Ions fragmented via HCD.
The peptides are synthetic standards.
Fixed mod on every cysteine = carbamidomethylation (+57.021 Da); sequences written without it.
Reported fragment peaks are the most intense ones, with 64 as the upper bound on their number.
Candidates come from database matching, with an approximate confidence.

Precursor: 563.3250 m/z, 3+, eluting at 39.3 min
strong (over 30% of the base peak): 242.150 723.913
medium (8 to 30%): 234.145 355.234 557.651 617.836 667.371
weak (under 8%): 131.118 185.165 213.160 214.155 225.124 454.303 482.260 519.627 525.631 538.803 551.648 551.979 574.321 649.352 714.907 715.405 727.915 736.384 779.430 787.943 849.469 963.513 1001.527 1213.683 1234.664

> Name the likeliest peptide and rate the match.
  LQLVSAINLSTAKDSK, 99%

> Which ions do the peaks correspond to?
185.165: LV-CO internal, 213.160: LV internal, 214.155: a2, 225.124: b2-NH3, 234.145: y2, 242.150: b2, 355.234: b3, 454.303: b4, 482.260: y9²⁺, 525.631: y15³⁺, 538.803: y10²⁺, 557.651: prec-NH3³⁺, 574.321: y11²⁺, 617.836: y12²⁺, 649.352: y6, 667.371: y13²⁺, 714.907: y14-H2O²⁺, 715.405: y14-NH3²⁺, 723.913: y14²⁺, 727.915: b14²⁺, 736.384: y7, 779.430: y15-NH3²⁺, 787.943: y15²⁺, 849.469: y8, 963.513: y9, 1234.664: y12